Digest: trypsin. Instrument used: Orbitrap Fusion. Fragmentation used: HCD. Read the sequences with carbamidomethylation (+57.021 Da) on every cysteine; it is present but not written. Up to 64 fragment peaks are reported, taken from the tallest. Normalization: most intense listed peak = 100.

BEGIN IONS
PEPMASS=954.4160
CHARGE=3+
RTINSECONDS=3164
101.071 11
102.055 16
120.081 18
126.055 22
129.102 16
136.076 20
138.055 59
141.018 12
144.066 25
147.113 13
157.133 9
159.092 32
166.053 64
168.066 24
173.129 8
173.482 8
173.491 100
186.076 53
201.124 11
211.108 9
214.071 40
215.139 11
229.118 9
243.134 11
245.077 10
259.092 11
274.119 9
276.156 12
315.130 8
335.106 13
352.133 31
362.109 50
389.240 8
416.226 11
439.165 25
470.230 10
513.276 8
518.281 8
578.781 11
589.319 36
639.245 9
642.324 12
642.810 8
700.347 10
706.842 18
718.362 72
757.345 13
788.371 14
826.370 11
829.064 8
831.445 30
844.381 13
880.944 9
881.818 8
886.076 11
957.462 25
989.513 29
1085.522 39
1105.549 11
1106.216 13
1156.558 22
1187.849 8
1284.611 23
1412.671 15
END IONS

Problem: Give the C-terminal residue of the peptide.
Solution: It is methionine (M).

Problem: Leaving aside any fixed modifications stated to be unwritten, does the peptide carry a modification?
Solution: Yes. Modification(s): oxidation on M24.

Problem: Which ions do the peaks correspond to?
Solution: 166.053 -> y1 | 352.133 -> y2 | 439.165 -> y3 | 639.245 -> y5 | 513.276 -> b4 | 642.324 -> b5 | 757.345 -> b6 | 844.381 -> b7 | 957.462 -> b8 | 1085.522 -> b9 | 1156.558 -> b10 | 578.781 -> b10²⁺ | 1284.611 -> b11 | 642.810 -> b11²⁺ | 1412.671 -> b12 | 706.842 -> b12²⁺ | 788.371 -> b13²⁺ | 826.370 -> b7-H2O | 470.230 -> b8-H2O²⁺ | 315.130 -> int ANE | 101.071 -> Imm-Q | 102.055 -> Imm-E | 120.081 -> Imm-F | 136.076 -> Imm-Y | 159.092 -> Imm-W

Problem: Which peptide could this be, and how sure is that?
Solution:
1) RQDLEDSLQAQQYFADANEAESWM[Oxidation] (confidence 95%)

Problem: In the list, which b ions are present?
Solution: b4, b5, b6, b7, b8, b9, b10, b11, b12 and b13.

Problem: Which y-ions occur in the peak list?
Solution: y1, y2, y3 and y5.

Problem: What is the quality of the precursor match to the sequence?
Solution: Using the theoretical m/z of 954.4155, one obtains an error of +0.5 ppm.

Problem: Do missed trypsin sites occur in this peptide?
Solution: Count: 1. Location: after R1.